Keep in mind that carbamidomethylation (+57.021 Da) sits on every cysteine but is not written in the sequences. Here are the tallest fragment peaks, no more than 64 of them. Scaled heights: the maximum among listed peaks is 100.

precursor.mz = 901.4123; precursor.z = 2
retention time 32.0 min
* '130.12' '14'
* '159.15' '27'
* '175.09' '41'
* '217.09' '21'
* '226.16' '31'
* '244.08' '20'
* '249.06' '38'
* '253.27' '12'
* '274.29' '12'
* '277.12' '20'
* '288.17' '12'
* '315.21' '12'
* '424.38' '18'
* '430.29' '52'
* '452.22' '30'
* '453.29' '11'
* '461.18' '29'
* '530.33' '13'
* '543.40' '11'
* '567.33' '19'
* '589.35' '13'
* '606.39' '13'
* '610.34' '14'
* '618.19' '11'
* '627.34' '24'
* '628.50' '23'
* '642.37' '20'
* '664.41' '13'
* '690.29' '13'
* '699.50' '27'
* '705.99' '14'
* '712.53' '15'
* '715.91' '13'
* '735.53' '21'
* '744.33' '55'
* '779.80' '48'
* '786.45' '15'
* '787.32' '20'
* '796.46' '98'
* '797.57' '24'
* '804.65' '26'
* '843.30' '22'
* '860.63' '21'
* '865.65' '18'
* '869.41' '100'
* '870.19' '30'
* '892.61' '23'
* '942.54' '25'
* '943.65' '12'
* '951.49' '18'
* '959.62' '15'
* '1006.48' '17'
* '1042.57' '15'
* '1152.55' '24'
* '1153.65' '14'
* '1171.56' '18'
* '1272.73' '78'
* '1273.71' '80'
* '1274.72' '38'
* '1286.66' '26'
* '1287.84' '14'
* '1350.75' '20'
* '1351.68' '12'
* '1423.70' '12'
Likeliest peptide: GSVAHDEM(+15.99)YPGPDGVVR
ID confidence: firm
Chemical formula: C76H116N22O27S | Precursor error: -0.0 ppm | Intensity explained: 38% | Cleavages seen: 11 of 16 | Measured neutral mass: 1800.810 Da | Residues the ladder does not order: G1-V3, E7-M8, P12-D13, G14-V15
Annotation: y1 = 175.09 | y2 = 274.29 | y4 = 430.29 | y6 = 642.37 | y7 = 699.50 | y8 = 796.46 | y9 = 959.62 | y12 = 1350.75 | y13 2+ = 744.33 | y14 2+ = 779.80 | b3 = 244.08 | b4 = 315.21 | b5 = 452.22 | b6 = 567.33 | b8 = 843.30 | b9 = 1006.48 | b3-H2O = 226.16 | p-H2O 2+ = 892.61 | b5 iso1 = 453.29 | y8 iso1 = 797.57 | y12 iso1 = 1351.68

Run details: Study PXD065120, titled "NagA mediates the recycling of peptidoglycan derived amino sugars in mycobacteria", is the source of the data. Material from Mycolicibacterium smegmatis was analysed. The protease used was trypsin. Recorded on Orbitrap Fusion. Fragment masses are of low resolution, good to about 0.5 m/z.